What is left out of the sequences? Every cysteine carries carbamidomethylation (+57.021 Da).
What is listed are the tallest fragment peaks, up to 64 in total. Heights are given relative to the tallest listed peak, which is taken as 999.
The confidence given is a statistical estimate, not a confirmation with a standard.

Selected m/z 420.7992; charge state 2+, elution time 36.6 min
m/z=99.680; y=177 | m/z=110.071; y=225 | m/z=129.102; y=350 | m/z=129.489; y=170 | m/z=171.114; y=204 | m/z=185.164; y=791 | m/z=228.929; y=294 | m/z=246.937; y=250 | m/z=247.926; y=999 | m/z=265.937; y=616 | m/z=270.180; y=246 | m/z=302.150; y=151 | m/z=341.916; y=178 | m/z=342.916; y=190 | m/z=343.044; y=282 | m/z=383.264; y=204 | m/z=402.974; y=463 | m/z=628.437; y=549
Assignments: y6 (628.437), b3 +LVG (270.180), b4 +L (383.264), y1-H2O (129.102), a2 (185.164)
Peptide matches:
1) LVGLVLVK, probability 90%
Mods: none | Precursor mass error: -0.7 ppm | Explained intensity: 34% | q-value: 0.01 | Measured neutral mass: 839.584 Da | Stretches of unproven order: L1-V2, V5-K8

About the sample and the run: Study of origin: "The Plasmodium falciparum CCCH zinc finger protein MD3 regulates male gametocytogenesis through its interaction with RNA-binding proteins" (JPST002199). Experimental condition: organism: Plasmodium falciparum. The peptides come from proteins digested with trypsin. Acquired with HCD fragmentation.